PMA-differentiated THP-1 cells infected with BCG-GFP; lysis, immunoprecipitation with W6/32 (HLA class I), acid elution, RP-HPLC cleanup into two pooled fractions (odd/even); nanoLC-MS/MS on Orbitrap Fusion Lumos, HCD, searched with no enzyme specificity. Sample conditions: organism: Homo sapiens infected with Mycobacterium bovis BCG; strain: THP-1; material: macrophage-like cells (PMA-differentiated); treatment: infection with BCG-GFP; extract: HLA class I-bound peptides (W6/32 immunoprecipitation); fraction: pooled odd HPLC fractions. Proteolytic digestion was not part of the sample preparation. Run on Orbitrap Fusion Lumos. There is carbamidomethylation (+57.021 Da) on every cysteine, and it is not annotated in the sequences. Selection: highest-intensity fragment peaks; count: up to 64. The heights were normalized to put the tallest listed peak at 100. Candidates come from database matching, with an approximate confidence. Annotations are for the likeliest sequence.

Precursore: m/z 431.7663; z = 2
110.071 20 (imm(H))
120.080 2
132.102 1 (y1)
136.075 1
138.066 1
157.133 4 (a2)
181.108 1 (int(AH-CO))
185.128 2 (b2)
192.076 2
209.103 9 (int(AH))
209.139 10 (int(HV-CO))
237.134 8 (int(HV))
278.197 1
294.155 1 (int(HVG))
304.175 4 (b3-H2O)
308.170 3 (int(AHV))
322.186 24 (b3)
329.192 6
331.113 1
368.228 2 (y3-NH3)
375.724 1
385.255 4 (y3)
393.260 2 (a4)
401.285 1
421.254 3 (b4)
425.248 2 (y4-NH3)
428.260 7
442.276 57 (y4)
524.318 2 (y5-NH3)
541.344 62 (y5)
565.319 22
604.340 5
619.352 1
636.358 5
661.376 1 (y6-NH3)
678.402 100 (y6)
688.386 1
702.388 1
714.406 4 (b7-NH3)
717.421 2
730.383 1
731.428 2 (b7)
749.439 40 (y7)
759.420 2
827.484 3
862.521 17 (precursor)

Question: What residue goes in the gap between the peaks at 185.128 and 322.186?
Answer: gap=137.058; residue=histidine (H); residue mass=137.059

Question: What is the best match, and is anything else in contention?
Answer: LAHVGPRL - confident, 99%

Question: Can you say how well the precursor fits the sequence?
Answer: m/z calculated: 431.7665. Resulting error: -0.5 ppm.

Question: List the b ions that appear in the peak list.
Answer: b2, b3, b4 and b7.